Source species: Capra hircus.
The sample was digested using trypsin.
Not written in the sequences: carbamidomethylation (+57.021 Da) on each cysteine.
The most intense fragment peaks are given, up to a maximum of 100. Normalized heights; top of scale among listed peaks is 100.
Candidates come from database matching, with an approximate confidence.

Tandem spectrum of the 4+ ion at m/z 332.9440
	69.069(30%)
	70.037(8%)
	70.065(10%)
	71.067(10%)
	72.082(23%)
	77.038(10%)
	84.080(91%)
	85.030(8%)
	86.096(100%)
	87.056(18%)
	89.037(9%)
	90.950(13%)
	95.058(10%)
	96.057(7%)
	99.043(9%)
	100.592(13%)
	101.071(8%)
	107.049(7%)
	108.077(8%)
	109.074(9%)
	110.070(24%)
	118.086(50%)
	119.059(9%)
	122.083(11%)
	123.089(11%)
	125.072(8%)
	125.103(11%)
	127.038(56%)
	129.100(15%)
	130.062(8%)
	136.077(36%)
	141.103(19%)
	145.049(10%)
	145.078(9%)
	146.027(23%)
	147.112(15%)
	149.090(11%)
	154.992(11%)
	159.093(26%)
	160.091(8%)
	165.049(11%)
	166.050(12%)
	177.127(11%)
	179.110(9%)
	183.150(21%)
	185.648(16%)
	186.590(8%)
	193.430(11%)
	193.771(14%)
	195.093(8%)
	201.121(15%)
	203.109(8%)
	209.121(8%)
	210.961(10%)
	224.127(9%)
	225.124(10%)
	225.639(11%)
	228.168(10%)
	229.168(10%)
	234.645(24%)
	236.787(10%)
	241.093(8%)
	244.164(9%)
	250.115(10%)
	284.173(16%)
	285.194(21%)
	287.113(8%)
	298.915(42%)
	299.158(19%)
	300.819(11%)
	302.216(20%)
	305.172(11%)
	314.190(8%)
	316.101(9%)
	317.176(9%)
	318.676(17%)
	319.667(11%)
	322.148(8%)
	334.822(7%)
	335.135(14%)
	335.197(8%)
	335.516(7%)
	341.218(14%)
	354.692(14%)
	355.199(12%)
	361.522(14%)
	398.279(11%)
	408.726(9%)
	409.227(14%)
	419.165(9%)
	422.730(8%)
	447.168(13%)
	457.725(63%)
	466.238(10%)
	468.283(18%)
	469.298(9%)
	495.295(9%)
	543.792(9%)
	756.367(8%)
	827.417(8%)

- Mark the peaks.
  - 72.082: immonium V
- 84.080: immonium K-NH3
- 86.096: immonium L/I
- 87.056: immonium N
- 110.070: immonium H
- 129.100: y1-H2O
- 136.077: immonium Y
- 147.112: y1
- 159.093: immonium W
- 228.168: b2
- 234.645: y4(2+)
- 284.173: y2
- 285.194: b3
- 398.279: b4
- 409.227: y6(2+)
- 457.725: y7-NH3(2+)
- 466.238: y7(2+)
- 495.295: b5-NH3

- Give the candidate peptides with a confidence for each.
  KVGINYWLAHK
Estimated probability: 95%

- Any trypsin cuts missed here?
  Yes, 1: after K1.